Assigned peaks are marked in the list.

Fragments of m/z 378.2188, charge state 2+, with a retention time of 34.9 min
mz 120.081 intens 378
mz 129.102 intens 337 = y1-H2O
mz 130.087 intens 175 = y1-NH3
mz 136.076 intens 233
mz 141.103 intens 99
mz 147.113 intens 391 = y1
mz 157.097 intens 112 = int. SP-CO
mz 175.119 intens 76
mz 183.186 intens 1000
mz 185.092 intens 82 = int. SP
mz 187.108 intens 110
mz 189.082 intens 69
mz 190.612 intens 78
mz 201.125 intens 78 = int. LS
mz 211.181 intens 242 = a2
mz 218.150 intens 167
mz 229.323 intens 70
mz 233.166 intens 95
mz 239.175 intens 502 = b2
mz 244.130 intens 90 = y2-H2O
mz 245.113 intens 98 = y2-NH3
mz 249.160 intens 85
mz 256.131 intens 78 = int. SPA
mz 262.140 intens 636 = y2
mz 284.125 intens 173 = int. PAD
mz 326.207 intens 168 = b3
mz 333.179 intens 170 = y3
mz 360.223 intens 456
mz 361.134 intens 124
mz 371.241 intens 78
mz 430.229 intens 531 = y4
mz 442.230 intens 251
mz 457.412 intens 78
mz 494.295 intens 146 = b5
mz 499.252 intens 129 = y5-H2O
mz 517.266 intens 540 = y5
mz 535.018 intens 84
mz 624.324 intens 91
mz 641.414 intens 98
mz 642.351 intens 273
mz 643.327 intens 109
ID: (+26)-VLSPADK
Confidence: 0.90
Calculated mass: 754.4225 Da; Precursor mass error: +0.7 ppm; Explained intensity: 53%; Backbone bonds with an ion: 5 of 6; From protein: Hemoglobin subunit alpha (HBA1, P69905); Protein positions: 2-8; Residues whose order the peaks leave open: V1-L2

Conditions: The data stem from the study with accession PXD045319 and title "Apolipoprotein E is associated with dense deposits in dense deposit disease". Species: Homo sapiens. The study compares the glomerular proteome of two forms of C3 glomerulopathy, dense deposit disease and C3 glomerulonephritis, to explain why deposits appear dense only in dense deposit disease. Glomeruli were laser-microdissected from kidney biopsies of patient cases and controls and analysed by label-free LC-MS/MS. The sample: material: laser-microdissected glomeruli (FFPE kidney biopsy). Proteins were subjected to digestion with trypsin.